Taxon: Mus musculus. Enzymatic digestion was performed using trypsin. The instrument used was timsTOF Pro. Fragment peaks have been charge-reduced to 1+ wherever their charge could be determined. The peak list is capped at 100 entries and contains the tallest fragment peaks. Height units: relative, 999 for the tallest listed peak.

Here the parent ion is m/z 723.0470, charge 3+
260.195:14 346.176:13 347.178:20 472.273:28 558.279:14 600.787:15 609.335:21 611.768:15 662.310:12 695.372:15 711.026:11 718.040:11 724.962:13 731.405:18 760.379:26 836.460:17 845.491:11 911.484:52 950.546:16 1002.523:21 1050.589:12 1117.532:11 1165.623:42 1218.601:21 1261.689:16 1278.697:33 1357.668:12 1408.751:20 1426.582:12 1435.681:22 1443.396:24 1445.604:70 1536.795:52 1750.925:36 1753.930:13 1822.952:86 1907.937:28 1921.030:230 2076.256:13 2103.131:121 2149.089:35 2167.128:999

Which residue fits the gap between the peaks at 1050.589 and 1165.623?
A residue mass of 115.027, that of aspartate (D), matches the observed gap of 115.034.

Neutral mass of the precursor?
By the relation M = (m/z − 1.00728) × 3, M is 2166.119 Da.

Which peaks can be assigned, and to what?
260.195 y2 +IK; 472.273 y4 +PD; 609.335 y5 +H; 836.460 y7 +LN; 1050.589 y9 +TL; 1165.623 y10 +D; 1278.697 y11 +L; 1536.795 y13 +EE; 1750.925 y14 +K[hydroxyisobutyryl]; 911.484 y15^2+ +A; 1921.030 y16 +V; 346.176 b3 +M[Oxidation]VV; 760.379 b6 +AK[hydroxyisobutyryl]E; 1002.523 b8 +EL; 1117.532 b9 +D; 1218.601 b10 +T; 1907.937 b16; 1261.689 y11-NH3; 695.372 y12-H2O^2+; 600.787 b10-H2O^2+; 2167.128 p

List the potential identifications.
  M[Oxidation]VVAK[hydroxyisobutyryl]EELDTLLNHPDIK (very likely)

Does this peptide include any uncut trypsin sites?
Count: 0.